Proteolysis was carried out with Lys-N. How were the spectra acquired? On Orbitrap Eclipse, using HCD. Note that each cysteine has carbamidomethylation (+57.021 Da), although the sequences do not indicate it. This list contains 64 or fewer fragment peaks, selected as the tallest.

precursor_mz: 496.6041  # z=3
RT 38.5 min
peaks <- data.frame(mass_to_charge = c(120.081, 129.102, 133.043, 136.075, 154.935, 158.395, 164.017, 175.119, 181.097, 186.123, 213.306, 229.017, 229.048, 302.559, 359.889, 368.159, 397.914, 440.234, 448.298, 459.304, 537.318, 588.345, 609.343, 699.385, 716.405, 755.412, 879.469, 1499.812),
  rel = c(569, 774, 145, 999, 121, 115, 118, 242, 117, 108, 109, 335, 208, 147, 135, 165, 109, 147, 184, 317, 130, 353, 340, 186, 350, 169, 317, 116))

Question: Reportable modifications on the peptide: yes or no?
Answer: No reportable modification.

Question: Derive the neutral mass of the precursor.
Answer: Mass (neutral) 1486.790 Da, computed as (m/z − 1.00728) × 3.

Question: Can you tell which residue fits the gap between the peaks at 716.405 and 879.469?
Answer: Observed 163.064, residue mass 163.063, matched to tyrosine (Y).

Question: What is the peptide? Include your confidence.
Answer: KGFYIYQEGVKR
Estimated confidence: very strong, 99%
Other candidates: none

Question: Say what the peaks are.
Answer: imm. F = 120.081; imm. Y = 136.075; y1+ = 175.119; b2+ = 186.123; internal-GFY = 368.159; y7++ = 440.234; y4+ = 459.304; y5+ = 588.345; b5+ = 609.343; y6-NH3+ = 699.385; y6+ = 716.405; y7+ = 879.469

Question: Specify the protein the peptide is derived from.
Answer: Trifunctional enzyme subunit alpha, mitochondrial (HADHA, P40939), residues 634 to 645.

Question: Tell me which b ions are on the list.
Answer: b2 and b5.

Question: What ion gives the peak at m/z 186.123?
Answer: m/z 186.123 is assigned as b2+, that is, the first 2 residues (KG), charge 1+.